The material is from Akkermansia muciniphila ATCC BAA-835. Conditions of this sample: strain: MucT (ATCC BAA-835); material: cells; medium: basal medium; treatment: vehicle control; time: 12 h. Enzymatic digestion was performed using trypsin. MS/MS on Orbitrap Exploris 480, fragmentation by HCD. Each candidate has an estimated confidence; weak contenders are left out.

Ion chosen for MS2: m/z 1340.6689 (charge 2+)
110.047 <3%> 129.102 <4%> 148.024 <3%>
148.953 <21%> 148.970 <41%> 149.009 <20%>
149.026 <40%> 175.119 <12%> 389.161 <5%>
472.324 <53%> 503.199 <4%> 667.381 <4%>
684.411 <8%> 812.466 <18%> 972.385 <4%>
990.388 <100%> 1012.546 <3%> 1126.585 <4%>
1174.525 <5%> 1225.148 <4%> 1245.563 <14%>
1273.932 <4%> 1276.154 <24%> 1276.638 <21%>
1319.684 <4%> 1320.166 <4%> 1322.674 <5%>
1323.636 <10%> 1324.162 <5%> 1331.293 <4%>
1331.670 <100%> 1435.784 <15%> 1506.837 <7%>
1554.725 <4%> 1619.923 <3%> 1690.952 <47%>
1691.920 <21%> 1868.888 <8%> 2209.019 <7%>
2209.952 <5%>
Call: ECRNWWDALAPIVNAEQPDLIAR (very strong)
Formula: C119H182N34O35S
Error: +0.2 ppm
Matched intensity: 67%
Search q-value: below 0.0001
Protein match: Prepilin-type N-terminal cleavage/methylation domain-containing protein (Amuc_0563, B2UPC3)
Position in protein: 84-106
Organism: Akkermansia muciniphila
Measured neutral mass: 2679.323 Da
Ion assignments:
110.047 <3%>(?) 129.102 <4%>(?) 148.024 <3%>(?)
148.953 <21%>(?) 148.970 <41%>(?) 149.009 <20%>(?)
149.026 <40%>(?) 175.119 <12%>(y(1)) 389.161 <5%>(b(3))
472.324 <53%>(y(4)) 503.199 <4%>(b(4)) 667.381 <4%>(y(6)-NH3)
684.411 <8%>(y(6)) 812.466 <18%>(y(7)) 972.385 <4%>(b(7)-H2O)
990.388 <100%>(b(7)) 1012.546 <3%>(y(9)) 1126.585 <4%>(y(10))
1174.525 <5%>(b(9)) 1225.148 <4%>(?) 1245.563 <14%>(b(10))
1273.932 <4%>(?) 1276.154 <24%>(y(22)^2) 1276.638 <21%>(?)
1319.684 <4%>(?) 1320.166 <4%>(?) 1322.674 <5%>(?)
1323.636 <10%>(?) 1324.162 <5%>(?) 1331.293 <4%>(?)
1331.670 <100%>(parent-H2O^2) 1435.784 <15%>(y(13)) 1506.837 <7%>(y(14))
1554.725 <4%>(b(13)) 1619.923 <3%>(y(15)) 1690.952 <47%>(y(16))
1691.920 <21%>(?) 1868.888 <8%>(b(16)) 2209.019 <7%>(b(19))
2209.952 <5%>(?)